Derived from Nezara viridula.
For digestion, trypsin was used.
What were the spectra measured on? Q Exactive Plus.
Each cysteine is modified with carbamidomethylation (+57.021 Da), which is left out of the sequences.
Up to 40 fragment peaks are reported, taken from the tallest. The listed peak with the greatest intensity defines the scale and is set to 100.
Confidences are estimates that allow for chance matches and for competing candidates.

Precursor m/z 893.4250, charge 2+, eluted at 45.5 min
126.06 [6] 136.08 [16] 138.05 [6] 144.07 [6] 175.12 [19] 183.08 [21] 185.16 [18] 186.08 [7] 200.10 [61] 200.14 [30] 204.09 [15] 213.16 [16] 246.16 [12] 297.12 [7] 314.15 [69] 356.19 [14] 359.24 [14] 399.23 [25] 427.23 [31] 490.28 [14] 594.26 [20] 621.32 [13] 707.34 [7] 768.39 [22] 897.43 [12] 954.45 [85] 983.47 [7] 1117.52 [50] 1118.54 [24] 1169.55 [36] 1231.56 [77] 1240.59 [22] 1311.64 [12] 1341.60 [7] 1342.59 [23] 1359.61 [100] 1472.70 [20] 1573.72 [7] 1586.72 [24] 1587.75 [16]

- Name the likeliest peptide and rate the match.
  AQNIQNYGEFMMLAR
Assignment confidence: 99%

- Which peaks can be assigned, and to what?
  imm(Y) 136.08 | y1 175.12 | b2-NH3 183.08 | b2 200.10 | y2 246.16 | b3-NH3 297.12 | b3 314.15 | int. QNI 356.19 | y3 359.24 | a4 399.23 | b4 427.23 | y4 490.28 | y5 621.32 | y6 768.39 | y7 897.43 | y8 954.45 | y9 1117.52 | y10 1231.56 | y11-H2O 1341.60 | y11-NH3 1342.59 | y11 1359.61 | y12 1472.70

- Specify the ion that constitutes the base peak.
  The identity of the m/z 1359.61 peak is y11: the last 11 residues (QNYGEFMMLAR), charge 1+.

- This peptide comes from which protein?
  t-SNARE coiled-coil homology domain-containing protein (NEZAVI_LOCUS15313, A0A9P0MWI8), residues 82 to 96.

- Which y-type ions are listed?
  y1, y2, y3, y4, y5, y6, y7, y8, y9, y10, y11 and y12.